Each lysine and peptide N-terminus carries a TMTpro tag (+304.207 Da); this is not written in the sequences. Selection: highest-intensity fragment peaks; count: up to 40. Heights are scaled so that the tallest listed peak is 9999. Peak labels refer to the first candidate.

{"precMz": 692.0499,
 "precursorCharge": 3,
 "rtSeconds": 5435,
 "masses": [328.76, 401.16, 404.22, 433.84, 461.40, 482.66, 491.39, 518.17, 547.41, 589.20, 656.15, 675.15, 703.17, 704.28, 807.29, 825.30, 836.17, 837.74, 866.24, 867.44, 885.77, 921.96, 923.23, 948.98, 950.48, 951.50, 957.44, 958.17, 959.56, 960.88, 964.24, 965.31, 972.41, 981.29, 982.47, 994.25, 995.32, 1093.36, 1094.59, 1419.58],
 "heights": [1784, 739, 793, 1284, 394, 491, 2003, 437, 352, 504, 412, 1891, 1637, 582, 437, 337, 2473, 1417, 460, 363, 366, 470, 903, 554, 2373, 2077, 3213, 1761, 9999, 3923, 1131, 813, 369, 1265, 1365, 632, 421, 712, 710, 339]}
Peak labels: y3+ 401.16 | y5+ 656.15 | y5++ 328.76 | y8+ 981.29 | y8++ 491.39 | y14++ 807.29 | y15++ 836.17 | b1+ 404.22 | b3+ 518.17 | b4+ 589.20 | b5+ 703.17 | b7+ 994.25 | b8+ 1093.36 | b8++ 547.41 | b13++ 837.74 | b14++ 885.77 | b15++ 950.48 | y8-NH3+ 964.24 | a5+ 675.15 | b6++ or y7-H2O++ 433.84 | b5+ isotope 704.28 | y8-NH3+ isotope 965.31 | b7+ isotope 995.32
Hits:
1) VGGANYQVPVEVRPER (0.99)
Calculated mass: 2073.1292 Da
Precursor mass error: -0.6 ppm
Share of listed intensity explained: 47%
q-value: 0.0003
Precursor neutral mass: 2073.128 Da

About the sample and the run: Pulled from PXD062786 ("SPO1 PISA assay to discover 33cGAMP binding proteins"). Biological source: Bacillus phage SPO1. The study asks which proteins in Bacillus phage SPO1-infected cell lysate bind the bacterial immune signal 3′3′-cGAMP, as part of discovering the anti-CBASS protein Acb4. Lysates were incubated with buffer, 3′3′-cGAMP or 3′3′-cGG, heated across a temperature gradient, and the soluble proteins were compared by TMT-multiplexed proteome integral solubility alteration (PISA) proteomics. Sample conditions: material: phage-infected cell lysate; extract: soluble protein after heat treatment (PISA); multiplexed conditions: buffer control, 3′3′-cGAMP 200 µM, 3′3′-cGG 200 µM; heat gradient 48–58 °C. The enzyme used for digestion was trypsin. The spectra come from Orbitrap Eclipse, and fragmentation was by CID. Low-resolution MS/MS; allow 0.5 m/z on fragment masses.